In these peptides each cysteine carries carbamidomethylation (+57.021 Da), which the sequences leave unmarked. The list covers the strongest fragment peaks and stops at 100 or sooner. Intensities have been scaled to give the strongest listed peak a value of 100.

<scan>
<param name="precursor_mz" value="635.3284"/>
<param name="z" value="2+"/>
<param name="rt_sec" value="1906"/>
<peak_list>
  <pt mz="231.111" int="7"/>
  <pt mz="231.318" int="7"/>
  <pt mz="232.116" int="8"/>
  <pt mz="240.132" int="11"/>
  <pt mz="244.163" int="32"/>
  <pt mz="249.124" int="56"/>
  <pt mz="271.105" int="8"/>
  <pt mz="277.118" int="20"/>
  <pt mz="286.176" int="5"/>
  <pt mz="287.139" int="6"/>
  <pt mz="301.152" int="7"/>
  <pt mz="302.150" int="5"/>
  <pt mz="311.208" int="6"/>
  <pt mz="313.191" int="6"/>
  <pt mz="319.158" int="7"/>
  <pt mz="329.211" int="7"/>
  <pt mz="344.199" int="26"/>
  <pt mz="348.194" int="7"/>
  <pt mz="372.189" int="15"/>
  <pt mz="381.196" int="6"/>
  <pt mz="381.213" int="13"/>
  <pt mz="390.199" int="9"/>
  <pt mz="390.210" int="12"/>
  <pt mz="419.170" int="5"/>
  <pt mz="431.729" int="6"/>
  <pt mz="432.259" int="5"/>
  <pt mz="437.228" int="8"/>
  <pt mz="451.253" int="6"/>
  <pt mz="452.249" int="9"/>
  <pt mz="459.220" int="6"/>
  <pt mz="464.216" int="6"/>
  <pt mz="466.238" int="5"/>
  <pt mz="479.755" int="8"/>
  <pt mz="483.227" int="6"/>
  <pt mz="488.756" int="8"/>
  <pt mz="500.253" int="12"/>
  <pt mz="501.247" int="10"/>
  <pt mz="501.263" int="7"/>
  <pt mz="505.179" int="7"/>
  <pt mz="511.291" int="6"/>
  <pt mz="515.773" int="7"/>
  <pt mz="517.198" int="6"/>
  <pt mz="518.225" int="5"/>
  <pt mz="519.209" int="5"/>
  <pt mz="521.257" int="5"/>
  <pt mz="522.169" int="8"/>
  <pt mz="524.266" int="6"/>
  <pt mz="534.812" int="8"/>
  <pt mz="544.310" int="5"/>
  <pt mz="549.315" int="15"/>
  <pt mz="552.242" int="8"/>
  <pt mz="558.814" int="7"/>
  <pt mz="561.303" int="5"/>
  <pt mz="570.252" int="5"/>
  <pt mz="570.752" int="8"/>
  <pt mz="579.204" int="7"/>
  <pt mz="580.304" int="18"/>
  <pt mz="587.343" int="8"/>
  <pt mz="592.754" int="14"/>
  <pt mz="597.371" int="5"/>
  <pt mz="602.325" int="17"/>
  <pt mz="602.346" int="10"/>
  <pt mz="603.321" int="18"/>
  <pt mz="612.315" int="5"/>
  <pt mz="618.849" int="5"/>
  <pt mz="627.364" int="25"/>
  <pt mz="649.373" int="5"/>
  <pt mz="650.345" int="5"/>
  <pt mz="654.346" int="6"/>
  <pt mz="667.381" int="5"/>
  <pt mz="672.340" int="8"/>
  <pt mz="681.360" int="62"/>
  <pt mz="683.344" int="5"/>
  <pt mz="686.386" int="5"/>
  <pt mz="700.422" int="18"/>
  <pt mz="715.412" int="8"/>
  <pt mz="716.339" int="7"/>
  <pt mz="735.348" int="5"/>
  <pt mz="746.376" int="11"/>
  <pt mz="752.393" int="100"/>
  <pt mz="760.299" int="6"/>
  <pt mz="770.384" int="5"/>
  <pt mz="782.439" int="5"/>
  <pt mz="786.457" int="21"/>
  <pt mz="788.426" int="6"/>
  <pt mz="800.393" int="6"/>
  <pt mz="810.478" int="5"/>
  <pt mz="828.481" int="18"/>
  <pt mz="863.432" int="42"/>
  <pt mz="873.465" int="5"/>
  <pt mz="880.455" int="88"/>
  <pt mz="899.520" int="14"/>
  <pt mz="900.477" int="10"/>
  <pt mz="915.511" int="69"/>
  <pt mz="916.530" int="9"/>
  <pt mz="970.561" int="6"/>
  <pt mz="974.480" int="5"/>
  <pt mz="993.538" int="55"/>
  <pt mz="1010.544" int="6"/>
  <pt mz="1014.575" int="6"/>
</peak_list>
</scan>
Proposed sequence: EFIQATQASFK
Match confidence: 99%
Mods: none; Elemental formula: C58H88N14O18; Protein: Tryptophan halogenase superfamily protein (CCNA_01023, A0A0H3C756); Location: 73-83; Taxon: Caulobacter vibrioides; Order not shown by the fragments: E1-F2, S9-K11
Assigned peaks: [(249.12, "a(2)"), (277.12, "b(2)"), (301.15, "internal QAT"), (372.19, "b(3)-H2O"), (381.21, "y(3)"), (390.20, "b(3)"), (431.73, "y(8)-H2O++"), (452.25, "y(4)"), (488.76, "y(9)-NH3++"), (500.25, "b(4)-H2O"), (580.30, "y(5)"), (672.34, "b(6)-H2O"), (681.36, "y(6)"), (752.39, "y(7)"), (800.39, "b(7)-H2O"), (863.43, "y(8)-NH3"), (880.46, "y(8)"), (993.54, "y(9)")]

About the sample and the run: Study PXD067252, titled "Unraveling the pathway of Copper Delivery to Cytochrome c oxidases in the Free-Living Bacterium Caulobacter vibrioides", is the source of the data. Taxonomy: Caulobacter vibrioides NA1000. Conditions of this sample: strain: NA1000; material: whole cells. Cleavage enzyme: trypsin. Run on timsTOF Pro.